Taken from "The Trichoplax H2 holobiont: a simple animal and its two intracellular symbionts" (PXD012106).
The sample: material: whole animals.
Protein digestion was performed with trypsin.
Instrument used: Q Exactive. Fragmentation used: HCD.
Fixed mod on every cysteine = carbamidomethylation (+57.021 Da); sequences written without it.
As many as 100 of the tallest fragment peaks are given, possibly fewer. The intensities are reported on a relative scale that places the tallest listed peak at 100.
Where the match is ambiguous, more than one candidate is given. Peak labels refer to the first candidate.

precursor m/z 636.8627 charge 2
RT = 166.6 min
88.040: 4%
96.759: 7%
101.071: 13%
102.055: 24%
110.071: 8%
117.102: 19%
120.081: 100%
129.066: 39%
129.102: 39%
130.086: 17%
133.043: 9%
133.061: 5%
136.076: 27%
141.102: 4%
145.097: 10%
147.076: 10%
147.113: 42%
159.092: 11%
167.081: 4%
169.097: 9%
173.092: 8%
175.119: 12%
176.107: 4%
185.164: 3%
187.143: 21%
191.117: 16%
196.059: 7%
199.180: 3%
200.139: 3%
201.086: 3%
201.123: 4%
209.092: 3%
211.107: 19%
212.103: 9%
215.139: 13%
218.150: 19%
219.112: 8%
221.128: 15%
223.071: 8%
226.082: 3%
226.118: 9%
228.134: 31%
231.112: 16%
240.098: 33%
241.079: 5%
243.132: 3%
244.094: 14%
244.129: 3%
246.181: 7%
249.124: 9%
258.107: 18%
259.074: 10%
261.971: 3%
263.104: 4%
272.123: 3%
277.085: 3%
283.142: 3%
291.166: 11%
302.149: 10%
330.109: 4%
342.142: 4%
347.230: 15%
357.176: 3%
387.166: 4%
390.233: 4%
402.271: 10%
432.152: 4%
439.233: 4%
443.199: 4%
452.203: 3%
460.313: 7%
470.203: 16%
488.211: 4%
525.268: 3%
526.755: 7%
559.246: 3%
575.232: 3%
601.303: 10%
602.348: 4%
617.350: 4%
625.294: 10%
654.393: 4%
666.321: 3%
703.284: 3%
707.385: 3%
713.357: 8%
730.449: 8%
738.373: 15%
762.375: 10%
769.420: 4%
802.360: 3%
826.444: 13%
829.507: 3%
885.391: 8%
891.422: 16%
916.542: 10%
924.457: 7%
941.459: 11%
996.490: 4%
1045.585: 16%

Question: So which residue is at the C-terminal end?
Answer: Lysine, written K.

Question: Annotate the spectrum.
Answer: 147.113 = y1+, 129.102 = y1-H2O+, 228.134 = b2+, 102.055 = Imm-E, 211.107 = b2-NH3+, 130.086 = y1-NH3+, 1045.585 = y10+, 101.071 = Imm-Q, 291.166 = y3+, 916.542 = y9+, 730.449 = y7+, 390.233 = y4+, 200.139 = a2+, 829.507 = y8+, 357.176 = b3+, 525.268 = b5-H2O+

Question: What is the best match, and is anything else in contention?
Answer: {"VQESVINLVGSK": "very high"}
Probably mixed in: DKTDDQVTIECAEAIAK/3 at m/z 636.31, with 218.150 = y2+, 244.129 = b2+, 402.271 = y4+, 575.232 = b5+, 602.348 = y6+, 703.284 = b6+, 762.375 = y7+, 802.360 = b7+, 891.422 = y8+